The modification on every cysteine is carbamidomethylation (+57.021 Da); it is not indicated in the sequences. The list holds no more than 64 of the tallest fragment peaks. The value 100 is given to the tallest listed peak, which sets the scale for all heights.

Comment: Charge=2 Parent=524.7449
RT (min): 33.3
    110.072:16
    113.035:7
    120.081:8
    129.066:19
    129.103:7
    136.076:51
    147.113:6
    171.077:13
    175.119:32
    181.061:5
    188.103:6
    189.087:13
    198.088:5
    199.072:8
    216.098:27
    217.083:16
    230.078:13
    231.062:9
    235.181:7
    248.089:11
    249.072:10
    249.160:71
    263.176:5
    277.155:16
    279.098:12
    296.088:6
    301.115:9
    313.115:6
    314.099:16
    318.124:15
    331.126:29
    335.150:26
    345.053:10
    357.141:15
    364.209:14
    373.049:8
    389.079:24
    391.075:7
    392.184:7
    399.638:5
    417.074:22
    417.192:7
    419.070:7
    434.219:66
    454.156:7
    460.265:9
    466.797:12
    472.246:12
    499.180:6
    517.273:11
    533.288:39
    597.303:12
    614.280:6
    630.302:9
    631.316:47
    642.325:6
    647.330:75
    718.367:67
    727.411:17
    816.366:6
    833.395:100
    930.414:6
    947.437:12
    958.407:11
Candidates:
* TNDANVVCR (prob. 99%)
Elemental formula: C40H69N15O16S
Calculated mass: 1047.4767 Da
Intensity explained: 50%
Backbone bonds with an ion: 8 of 8
Organism: Homo sapiens
Measured neutral mass: 1047.475 Da
Order taken from the database: none
Peak labels:
    110.072:16 "unknown"
    113.035:7 "unknown"
    120.081:8 "unknown"
    129.066:19 "unknown"
    129.103:7 "unknown"
    136.076:51 "unknown"
    147.113:6 "unknown"
    171.077:13 "unknown"
    175.119:32 "y1"
    181.061:5 "unknown"
    188.103:6 "a2"
    189.087:13 "unknown"
    198.088:5 "b2-H2O"
    199.072:8 "b2-NH3"
    216.098:27 "b2"
    217.083:16 "unknown"
    230.078:13 "internal ND"
    231.062:9 "unknown"
    235.181:7 "unknown"
    248.089:11 "unknown"
    249.072:10 "unknown"
    249.160:71 "unknown"
    263.176:5 "unknown"
    277.155:16 "unknown"
    279.098:12 "unknown"
    296.088:6 "unknown"
    301.115:9 "internal NDA"
    313.115:6 "b3-H2O"
    314.099:16 "b3-NH3"
    318.124:15 "y2-NH3"
    331.126:29 "b3"
    335.150:26 "y2"
    345.053:10 "unknown"
    357.141:15 "unknown"
    364.209:14 "unknown"
    373.049:8 "unknown"
    389.079:24 "unknown"
    391.075:7 "unknown"
    392.184:7 "unknown"
    399.638:5 "unknown"
    417.074:22 "unknown"
    417.192:7 "y3-NH3"
    419.070:7 "unknown"
    434.219:66 "y3"
    454.156:7 "unknown"
    460.265:9 "unknown"
    466.797:12 "unknown"
    472.246:12 "unknown"
    499.180:6 "b5-NH3"
    517.273:11 "unknown"
    533.288:39 "y4"
    597.303:12 "unknown"
    614.280:6 "unknown"
    630.302:9 "y5-NH3"
    631.316:47 "unknown"
    642.325:6 "unknown"
    647.330:75 "y5"
    718.367:67 "y6"
    727.411:17 "unknown"
    816.366:6 "y7-NH3"
    833.395:100 "y7"
    930.414:6 "y8-NH3"
    947.437:12 "y8"
    958.407:11 "unknown"

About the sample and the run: The sample material stems from Homo sapiens. The sample: material: stimulated saliva; extract: LysC and trypsin digest; method: nano-LC C18 reversed phase, Q Exactive HF, top12 DDA HCD. Acquired with HCD fragmentation.